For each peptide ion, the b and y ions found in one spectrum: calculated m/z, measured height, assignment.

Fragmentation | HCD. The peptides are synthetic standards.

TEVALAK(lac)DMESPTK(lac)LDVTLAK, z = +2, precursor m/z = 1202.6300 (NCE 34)
147.113 25 y1
218.150 33 y2
231.098 86 b2
330.166 100 b3
401.203 65 b4
432.282 46 y4
514.287 22 b5
531.350 28 y5
759.461 22 y7
1157.678 47 y10
1244.710 48 y11
1504.793 35 y13
1619.820 34 y14

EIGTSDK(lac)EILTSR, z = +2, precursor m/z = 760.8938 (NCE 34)
175.119 32 y1
243.134 19 b2
262.151 21 y2
300.155 5 b3
363.199 56 y3
401.203 1 b4
459.766 3 y7++
476.283 62 y4
517.280 1 y8++
589.367 48 y5
718.409 81 y6
803.378 4 b7
918.525 53 y7
932.421 2 b8
1033.552 52 y8
1045.505 2 b9
1120.584 86 y9
1221.632 20 y10
1278.654 100 y11

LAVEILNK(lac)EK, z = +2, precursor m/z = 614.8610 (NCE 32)
147.113 20 y1
185.128 100 b2
284.197 35 b3
352.203 10 y5++
413.239 11 b4
473.266 3 y7++
476.271 21 y3
526.324 28 b5
590.314 23 y4
703.398 50 y5
816.483 68 y6
945.525 63 y7
1044.594 30 y8
1115.631 28 y9

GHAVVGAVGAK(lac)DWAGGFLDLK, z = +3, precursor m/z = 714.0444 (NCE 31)
147.113 59 y1
195.088 5 b2
260.197 24 y2
266.125 44 b3
346.198 8 b8++
365.193 57 b4
374.709 5 b9++
464.262 15 b5
488.308 16 y4
510.285 12 b11++
521.283 15 b6
592.320 75 b7
635.376 8 y5
661.343 15 y11++
691.389 47 b8
692.398 56 y6
725.372 18 y13++
748.410 45 b9
749.419 81 y7
810.425 6 y15++
819.447 18 b10
820.456 100 y8
1006.536 30 y9
1019.563 24 b11
1121.563 49 y10
1134.590 16 b12
1321.679 9 y11
1449.737 10 y13

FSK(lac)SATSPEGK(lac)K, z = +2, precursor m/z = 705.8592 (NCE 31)
147.113 13 y1
235.108 12 b2
347.229 11 y2
359.193 4 y6++
404.250 22 y3
435.224 19 b3
488.751 1 y9++
504.238 7 b9++
522.256 5 b4
533.293 5 y4
588.809 12 y10++
593.293 3 b5
630.346 73 y5
632.325 11 y11++
694.341 1 b6
717.378 30 y6
781.373 1 b7
818.425 50 y7
889.463 59 y8
976.495 100 y9
1176.611 16 y10
1263.643 2 y11

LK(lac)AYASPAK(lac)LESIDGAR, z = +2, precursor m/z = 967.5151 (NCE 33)
175.119 17 y1
303.178 65 y3
314.207 71 b2
385.245 68 b3
418.204 8 y4
531.289 3 y5
548.308 8 b4
614.830 5 y11++
618.321 20 y6
658.346 2 y12++
658.858 2 b11++
706.377 2 b6
747.363 14 y7
860.447 19 y8
1060.563 12 y9
1131.600 10 y10
1228.653 100 y11
1315.685 67 y12
1316.710 54 b11
1386.722 41 y13
1549.786 35 y14
1620.823 46 y15

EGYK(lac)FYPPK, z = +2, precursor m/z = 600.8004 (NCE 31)
147.113 16 y1
187.071 3 b2
244.166 38 y2
341.218 100 y3
426.237 1 y6++
504.282 12 y4
507.768 1 y7++
550.251 2 b4
651.350 13 y5
697.319 1 b5
851.466 6 y6
860.383 1 b6
957.435 1 b7
1014.529 2 y7
1054.488 1 b8
1071.551 2 y8

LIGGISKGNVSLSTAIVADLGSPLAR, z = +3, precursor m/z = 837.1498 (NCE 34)
175.119 22 y1
227.175 42 b2
284.197 10 b3
341.218 19 b4
357.219 5 y7++
541.334 8 b6
899.009 9 b19++
921.010 65 y19++
955.552 8 b20++
985.057 42 y20++
998.563 10 y10
1027.578 11 b22++
1028.573 75 y21++
1085.115 10 y22++
1111.647 10 y11
1113.626 21 y23++
1142.137 100 y24++
1168.165 55 b25++
1182.684 28 y12
1198.679 18 y25++

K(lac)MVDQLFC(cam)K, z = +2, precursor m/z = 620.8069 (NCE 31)
147.113 47 y1
332.164 100 b2
394.205 3 b6++
431.232 40 b3
546.259 12 b4
674.318 6 b5
787.402 9 b6
934.470 1 b7

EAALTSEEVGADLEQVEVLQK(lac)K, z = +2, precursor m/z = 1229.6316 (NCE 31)
147.113 14 y1
201.087 16 b2
272.124 58 b3
347.229 42 y2
385.208 17 b4
475.287 35 y3
486.256 26 b5
573.288 12 b6
588.372 67 y4
687.440 33 y5
702.330 18 b7
814.449 7 y14++
816.483 53 y6
831.373 33 b8
878.970 1 y15++
915.551 30 y7
930.441 30 b9
987.463 12 b10
1037.531 1 y18++
1043.609 29 y8
1058.500 8 b11
1094.073 1 y19++
1129.592 2 y20++
1172.652 20 y9
1173.527 2 b12
1285.736 19 y10
1286.611 7 b13
1400.763 44 y11
1415.654 2 b14
1471.800 28 y12
1528.822 100 y13
1543.712 1 b15
1627.890 21 y14
1642.781 3 b16
1756.933 9 y15
1771.823 2 b17
1870.892 3 b18
1885.975 4 y16
1973.007 10 y17